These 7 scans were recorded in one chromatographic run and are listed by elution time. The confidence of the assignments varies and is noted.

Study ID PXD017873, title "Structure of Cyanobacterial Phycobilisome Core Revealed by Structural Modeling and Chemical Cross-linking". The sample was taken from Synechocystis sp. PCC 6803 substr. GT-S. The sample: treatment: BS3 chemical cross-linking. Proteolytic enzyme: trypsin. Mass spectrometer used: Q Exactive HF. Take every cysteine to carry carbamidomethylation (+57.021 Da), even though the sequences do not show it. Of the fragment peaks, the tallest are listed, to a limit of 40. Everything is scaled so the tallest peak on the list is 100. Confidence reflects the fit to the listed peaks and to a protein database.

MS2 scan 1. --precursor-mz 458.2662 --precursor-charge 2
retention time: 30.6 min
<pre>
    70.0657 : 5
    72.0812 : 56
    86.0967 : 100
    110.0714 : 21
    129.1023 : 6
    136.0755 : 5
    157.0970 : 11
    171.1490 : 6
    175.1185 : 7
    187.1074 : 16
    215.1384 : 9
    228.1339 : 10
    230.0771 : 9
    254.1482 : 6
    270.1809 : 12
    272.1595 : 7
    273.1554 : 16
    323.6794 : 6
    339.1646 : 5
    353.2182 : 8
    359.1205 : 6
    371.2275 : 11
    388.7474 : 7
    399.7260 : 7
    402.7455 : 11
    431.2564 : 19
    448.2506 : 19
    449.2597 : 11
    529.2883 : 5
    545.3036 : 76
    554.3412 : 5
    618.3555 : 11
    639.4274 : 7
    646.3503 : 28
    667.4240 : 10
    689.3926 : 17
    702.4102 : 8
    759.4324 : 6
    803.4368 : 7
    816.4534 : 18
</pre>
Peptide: VGLTPSSVR - 0.99
Calculated monoisotopic mass: 914.5185 Da | Explained intensity: 72% | Species: Synechocystis sp.
Interpreted peaks:
86.0967 → L/I immonium
545.3036 → y5
72.0812 → V immonium
646.3503 → y6
448.2506 → y4
816.4534 → y8
273.1554 → y5(2+)
187.1074 → SV internal
270.1809 → b3
449.2597 → p-18(2+)
371.2275 → b4
157.0970 → b2
215.1384 → LT internal
353.2182 → b4-18
175.1185 → y1
272.1595 → GLT internal
399.7260 → y8-18(2+)
759.4324 → y7
254.1482 → GLT-18 internal
323.6794 → y6(2+)
129.1023 → a2
70.0657 → P immonium

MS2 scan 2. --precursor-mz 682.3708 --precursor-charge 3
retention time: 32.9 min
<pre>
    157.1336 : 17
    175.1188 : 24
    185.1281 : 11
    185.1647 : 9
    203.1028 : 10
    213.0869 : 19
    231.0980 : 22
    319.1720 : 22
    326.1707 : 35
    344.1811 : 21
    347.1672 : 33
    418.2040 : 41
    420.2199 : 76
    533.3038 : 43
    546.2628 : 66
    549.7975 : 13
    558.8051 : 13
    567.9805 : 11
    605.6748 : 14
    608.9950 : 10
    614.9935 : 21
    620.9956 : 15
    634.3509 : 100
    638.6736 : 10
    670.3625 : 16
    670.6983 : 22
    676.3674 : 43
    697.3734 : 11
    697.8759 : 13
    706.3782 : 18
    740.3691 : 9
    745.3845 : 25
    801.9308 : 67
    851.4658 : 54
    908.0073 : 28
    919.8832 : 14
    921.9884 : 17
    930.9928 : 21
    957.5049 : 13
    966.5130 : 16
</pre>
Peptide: IAETLTGSRETIVKQAGDR - 0.90
Calculated monoisotopic mass: 2044.0913 Da | Explained intensity: 38% | Species: Synechocystis sp.
Interpreted peaks:
546.2628 → y5
676.3674 → p-18(3+)
418.2040 → y4
326.1707 → ETL-18 internal
347.1672 → y3
175.1188 → y1
930.9928 → y17(2+)
344.1811 → ETL internal
157.1336 → a2
921.9884 → y17-18(2+)
966.5130 → y18(2+)
620.9956 → y17(3+)
957.5049 → y18-18(2+)
549.7975 → y10-18(2+)
558.8051 → y10(2+)
185.1281 → b2

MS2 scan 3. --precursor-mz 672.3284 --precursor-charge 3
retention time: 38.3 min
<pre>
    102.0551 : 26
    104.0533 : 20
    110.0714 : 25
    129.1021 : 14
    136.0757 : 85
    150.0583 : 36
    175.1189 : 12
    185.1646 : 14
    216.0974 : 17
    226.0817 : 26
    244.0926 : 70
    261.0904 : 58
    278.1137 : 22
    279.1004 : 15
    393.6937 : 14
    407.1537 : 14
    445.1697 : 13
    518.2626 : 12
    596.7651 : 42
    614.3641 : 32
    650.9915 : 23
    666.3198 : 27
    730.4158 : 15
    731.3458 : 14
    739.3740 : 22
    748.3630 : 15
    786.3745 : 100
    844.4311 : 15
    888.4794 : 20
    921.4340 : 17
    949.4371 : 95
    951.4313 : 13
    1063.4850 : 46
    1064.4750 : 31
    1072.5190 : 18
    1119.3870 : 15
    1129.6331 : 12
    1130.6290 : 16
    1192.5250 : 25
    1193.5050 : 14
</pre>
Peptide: DRLNTMLVEHTGQPM(+15.99)EK - 0.60
Interpreted peaks:
666.3198 → p-18(3+)
102.0551 → E immonium
110.0714 → H immonium
650.9915 → p-64(3+)
739.3740 → b13-18(2+)
104.0533 → M immonium
748.3630 → b13(2+)
844.4311 → b7
129.1021 → y1-18
731.3458 → b6

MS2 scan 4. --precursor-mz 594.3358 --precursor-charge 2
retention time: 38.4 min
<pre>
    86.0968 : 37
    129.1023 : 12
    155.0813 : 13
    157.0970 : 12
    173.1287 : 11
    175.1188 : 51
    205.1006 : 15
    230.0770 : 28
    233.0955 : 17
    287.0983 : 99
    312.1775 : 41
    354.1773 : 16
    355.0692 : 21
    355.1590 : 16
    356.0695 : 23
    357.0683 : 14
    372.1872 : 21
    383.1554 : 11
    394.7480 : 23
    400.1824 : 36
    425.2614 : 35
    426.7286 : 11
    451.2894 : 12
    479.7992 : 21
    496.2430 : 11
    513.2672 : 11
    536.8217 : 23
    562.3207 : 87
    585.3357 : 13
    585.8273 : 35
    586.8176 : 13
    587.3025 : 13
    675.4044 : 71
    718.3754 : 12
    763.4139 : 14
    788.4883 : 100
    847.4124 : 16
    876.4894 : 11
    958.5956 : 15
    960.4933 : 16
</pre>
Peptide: DNGILLHIHR - 0.99
Calculated monoisotopic mass: 1186.6571 Da | Explained intensity: 76% | Species: Synechocystis sp.
Interpreted peaks:
788.4883 → y6
287.0983 → b3
562.3207 → y4
675.4044 → y5
175.1188 → y1
312.1775 → y2
86.0968 → L/I immonium
400.1824 → b4
585.8273 → p-17(2+)
425.2614 → y3
230.0770 → b2
394.7480 → y6(2+)
536.8217 → y9(2+)
372.1872 → a4
479.7992 → y8(2+)
958.5956 → y8
763.4139 → b7
585.3357 → p-18(2+)
451.2894 → y7(2+)
496.2430 → b5-17
513.2672 → b5
383.1554 → b4-17
876.4894 → b8

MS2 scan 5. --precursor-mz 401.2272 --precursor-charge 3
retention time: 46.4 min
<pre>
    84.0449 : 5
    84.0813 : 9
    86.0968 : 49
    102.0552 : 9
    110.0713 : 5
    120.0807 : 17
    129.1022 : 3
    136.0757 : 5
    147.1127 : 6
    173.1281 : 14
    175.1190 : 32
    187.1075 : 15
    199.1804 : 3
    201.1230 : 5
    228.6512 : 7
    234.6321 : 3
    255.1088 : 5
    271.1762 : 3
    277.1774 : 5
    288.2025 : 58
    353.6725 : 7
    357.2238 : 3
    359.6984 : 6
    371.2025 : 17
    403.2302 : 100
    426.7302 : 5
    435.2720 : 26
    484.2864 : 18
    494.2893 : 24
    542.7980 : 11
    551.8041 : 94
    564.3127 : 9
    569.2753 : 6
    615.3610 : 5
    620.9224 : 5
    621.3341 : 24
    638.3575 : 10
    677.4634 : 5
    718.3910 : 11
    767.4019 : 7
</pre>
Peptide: VDRLPGEFLR - 0.99
Calculated monoisotopic mass: 1200.6615 Da | Explained intensity: 68% | Species: Synechocystis sp.
Interpreted peaks:
551.8041 → y9(2+)
288.2025 → y2
86.0968 → L/I immonium
175.1190 → y1
435.2720 → y3
621.3341 → y5
494.2893 → y8(2+)
484.2864 → b4
120.0807 → F immonium
371.2025 → b3
187.1075 → a2
542.7980 → y9-18(2+)
718.3910 → y6
638.3575 → b6
564.3127 → y4
102.0552 → E immonium
767.4019 → b7
359.6984 → y6(2+)
84.0449 → E-18 immonium
271.1762 → y2-17

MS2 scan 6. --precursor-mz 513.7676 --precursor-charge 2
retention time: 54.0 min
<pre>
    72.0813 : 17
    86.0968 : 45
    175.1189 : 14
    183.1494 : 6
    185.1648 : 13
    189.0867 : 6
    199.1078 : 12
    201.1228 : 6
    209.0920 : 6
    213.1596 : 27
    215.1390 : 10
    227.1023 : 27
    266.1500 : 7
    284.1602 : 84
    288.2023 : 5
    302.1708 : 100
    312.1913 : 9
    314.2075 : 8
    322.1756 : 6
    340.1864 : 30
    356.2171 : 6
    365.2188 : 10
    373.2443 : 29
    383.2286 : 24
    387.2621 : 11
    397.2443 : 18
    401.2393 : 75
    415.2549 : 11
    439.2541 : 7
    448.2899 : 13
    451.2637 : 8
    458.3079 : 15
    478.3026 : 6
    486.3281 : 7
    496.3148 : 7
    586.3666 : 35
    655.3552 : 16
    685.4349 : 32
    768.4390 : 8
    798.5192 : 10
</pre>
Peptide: EELGFYIR - 0.90
Calculated monoisotopic mass: 1025.5182 Da | Explained intensity: 12% | Species: Synechocystis sp.
Interpreted peaks:
86.0968 → L/I immonium
655.3552 → y5
175.1189 → y1
768.4390 → y6
451.2637 → y3
288.2023 → y2

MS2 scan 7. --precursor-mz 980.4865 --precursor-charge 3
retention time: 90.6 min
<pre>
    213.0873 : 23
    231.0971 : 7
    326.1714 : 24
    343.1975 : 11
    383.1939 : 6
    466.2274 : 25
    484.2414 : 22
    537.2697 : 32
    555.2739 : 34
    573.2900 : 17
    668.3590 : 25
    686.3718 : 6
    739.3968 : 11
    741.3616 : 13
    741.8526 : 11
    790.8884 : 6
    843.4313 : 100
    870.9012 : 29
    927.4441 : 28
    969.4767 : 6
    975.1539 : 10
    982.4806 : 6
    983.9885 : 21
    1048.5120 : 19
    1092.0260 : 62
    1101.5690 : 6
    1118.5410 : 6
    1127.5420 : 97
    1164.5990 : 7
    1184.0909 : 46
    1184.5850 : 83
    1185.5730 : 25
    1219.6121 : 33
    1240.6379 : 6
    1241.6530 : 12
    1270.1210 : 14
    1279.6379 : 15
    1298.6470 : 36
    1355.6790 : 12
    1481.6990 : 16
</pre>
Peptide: ETLGTAIASELLCVSDDALHPGNISAER - 0.99
Calculated monoisotopic mass: 2938.4342 Da | Explained intensity: 84% | Species: Synechocystis sp.
Interpreted peaks:
843.4313 → y8
1127.5420 → y21(2+)
1184.5850 → y22(2+) isotope
1092.0260 → y20(2+)
1184.0909 → y22(2+)
1298.6470 → y25(2+)
555.2739 → b6-18
1219.6121 → y23(2+)
870.9012 → y16(2+)
927.4441 → y17(2+)
668.3590 → b7-18
326.1714 → b3-18
213.0873 → b2-18
484.2414 → b5-18
983.9885 → y18(2+)
1048.5120 → y19(2+)
573.2900 → b6
1481.6990 → y14
1279.6379 → y12
1270.1210 → y24(2+)
741.3616 → y14(2+)
343.1975 → LGTA internal
739.3968 → b8-18
1164.5990 → y11
231.0971 → b2
790.8884 → y15(2+)
686.3718 → b7
1118.5410 → y21-18(2+)
383.1939 → b4-18